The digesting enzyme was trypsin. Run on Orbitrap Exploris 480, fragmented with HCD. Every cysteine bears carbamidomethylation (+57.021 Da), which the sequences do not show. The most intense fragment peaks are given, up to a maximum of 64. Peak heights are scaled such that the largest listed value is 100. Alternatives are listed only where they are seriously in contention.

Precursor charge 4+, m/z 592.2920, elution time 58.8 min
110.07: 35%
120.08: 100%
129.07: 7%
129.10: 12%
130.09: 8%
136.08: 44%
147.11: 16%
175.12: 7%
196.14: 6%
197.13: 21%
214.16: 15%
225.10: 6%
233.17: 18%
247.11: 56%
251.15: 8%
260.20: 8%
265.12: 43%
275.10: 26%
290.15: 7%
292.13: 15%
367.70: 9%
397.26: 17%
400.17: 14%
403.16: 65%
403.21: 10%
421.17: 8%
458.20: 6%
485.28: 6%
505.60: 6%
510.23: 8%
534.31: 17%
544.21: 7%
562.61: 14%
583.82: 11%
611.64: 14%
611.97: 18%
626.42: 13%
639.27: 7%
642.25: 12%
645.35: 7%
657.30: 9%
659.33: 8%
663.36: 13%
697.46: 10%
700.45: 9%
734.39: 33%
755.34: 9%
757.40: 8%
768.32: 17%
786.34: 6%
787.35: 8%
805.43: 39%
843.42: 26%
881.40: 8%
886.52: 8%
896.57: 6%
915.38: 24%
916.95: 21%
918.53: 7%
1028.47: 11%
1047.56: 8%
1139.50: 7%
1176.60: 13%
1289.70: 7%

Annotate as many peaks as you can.
120.08 [imm. F]; 403.16 [b3-H2O]; 136.08 [imm. Y]; 265.12 [a2]; 805.43 [y7]; 110.07 [imm. H]; 734.39 [y6]; 275.10 [b2-H2O]; 843.42 [y15^2+]; 916.95 [y16^2+]; 611.97 [y16^3+ 13C]; 534.31 [y4]; 397.26 [y3]; 147.11 [y1]; 292.13 [int YQ]; 611.64 [y16^3+]; 562.61 [y15^3+]; 1176.60 [y10]; 663.36 [y5]; 129.10 [y1-H2O]; 657.30 [b17^3+]; 367.70 [y6^2+]; 251.15 [int HL]; 130.09 [y1-NH3]; 260.20 [y2]; 757.40 [y13^2+]; 1047.56 [y9]; 421.17 [b3]; 1289.70 [y11]; 645.35 [y11^2+]; 225.10 [int SH]

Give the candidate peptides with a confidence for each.
EYQIFGDSHLEEIAAEHHLK (0.99)

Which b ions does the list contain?
b3 and b17.

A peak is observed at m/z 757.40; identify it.
The peak at m/z 757.40 is the ion y13^2+, which here means the last 13 residues (SHLEEIAAEHHLK), charge 2+.

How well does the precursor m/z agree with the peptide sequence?
m/z (calc) = 592.2907; error = +2.1 ppm.

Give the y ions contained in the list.
y1, y2, y3, y4, y5, y6, y7, y9, y10, y11, y13, y15 and y16.